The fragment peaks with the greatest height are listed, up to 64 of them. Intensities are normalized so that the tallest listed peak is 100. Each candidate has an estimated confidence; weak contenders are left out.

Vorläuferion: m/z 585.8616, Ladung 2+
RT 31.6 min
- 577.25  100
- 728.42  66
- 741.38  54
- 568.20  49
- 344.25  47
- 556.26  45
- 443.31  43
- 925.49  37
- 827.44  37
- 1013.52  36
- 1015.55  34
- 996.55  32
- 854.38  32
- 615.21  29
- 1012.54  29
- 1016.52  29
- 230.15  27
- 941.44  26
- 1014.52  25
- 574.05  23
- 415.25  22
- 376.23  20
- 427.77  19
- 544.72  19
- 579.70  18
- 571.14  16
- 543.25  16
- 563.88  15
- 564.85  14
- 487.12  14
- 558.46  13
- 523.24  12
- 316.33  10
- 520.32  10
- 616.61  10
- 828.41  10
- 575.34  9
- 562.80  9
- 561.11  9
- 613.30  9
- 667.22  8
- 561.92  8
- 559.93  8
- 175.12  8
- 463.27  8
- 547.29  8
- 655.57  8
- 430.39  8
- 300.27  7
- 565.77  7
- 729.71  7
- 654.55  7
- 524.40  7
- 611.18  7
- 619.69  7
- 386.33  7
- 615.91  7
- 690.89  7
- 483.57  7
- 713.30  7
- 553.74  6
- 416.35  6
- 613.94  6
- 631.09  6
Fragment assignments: 175.12: y1 +R | 615.21: y6 | 728.42: y7 +L | 827.44: y8 +V | 344.25: b1 +[TMT6plex]-N | 443.31: b2 +V | 556.26: b3 +L | 613.30: b4 +G | 741.38: b5 +Q | 854.38: b6 +L | 925.49: b7 +A | 996.55: b8 +A | 415.25: a2 | 713.30: a5 | 577.25: parent-H2O²⁺ | 828.41: y8+i
Candidates, best first:
1. [TMT6plex]-NVLGQLAAR: 0.99
Modified residues: a TMT 6/10/11-plex tag on the N-terminus
Elemental formula: C48[13C]4H92N15[15N]O14
Calculated monoisotopic mass: 1169.7083 Da
Intensity explained: 46%
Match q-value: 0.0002
Organism: Mus musculus
Neutral mass: 1169.709 Da
Residues whose order the peaks leave open: none

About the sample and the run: Sample origin: Mus musculus. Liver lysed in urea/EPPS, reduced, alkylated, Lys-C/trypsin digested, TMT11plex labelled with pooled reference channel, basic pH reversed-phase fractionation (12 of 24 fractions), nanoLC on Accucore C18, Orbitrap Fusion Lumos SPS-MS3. The sample: material: liver; strain: Collaborative Cross inbred strains (mixed); mixed: 10 Collaborative Cross mice of both sexes plus pooled reference channel. For digestion, trypsin was used. Spectra from Orbitrap Fusion Lumos, fragmentation method CID. Expect fragment mass errors of up to 0.5 m/z.